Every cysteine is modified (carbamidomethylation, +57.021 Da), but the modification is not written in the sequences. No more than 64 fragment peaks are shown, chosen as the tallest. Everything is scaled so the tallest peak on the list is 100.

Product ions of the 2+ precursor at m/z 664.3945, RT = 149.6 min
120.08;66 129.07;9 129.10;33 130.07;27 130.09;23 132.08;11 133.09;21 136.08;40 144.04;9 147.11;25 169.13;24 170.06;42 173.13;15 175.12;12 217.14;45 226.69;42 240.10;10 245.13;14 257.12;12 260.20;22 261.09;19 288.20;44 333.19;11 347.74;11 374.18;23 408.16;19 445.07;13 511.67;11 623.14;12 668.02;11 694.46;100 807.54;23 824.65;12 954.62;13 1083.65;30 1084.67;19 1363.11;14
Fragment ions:
175.12  y1 +R
694.46  y6
347.74  y6(2+)
807.54  y7 +L
954.62  y8 +F
1083.65  y9 +E
245.13  b2 +IM
374.18  b3 +E
217.14  a2
408.16  internal MEF
120.08  immonium F
Peptide candidates:
#1 IMEFLPVLLPR	99%
Theoretical neutral mass: 1326.7734 Da
Intensity explained: 40%
Order taken from the database: I1-M2, P6-P10

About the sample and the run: In terms of species, the sample is from Homo sapiens. Sample conditions: strain: HEK293T; material: nuclear extract; extract: pull-down with biotinylated G4-containing core promoter DNA; treatment: vehicle (DMSO). Proteins were digested with trypsin. These are HCD spectra acquired on Orbitrap Exploris 480.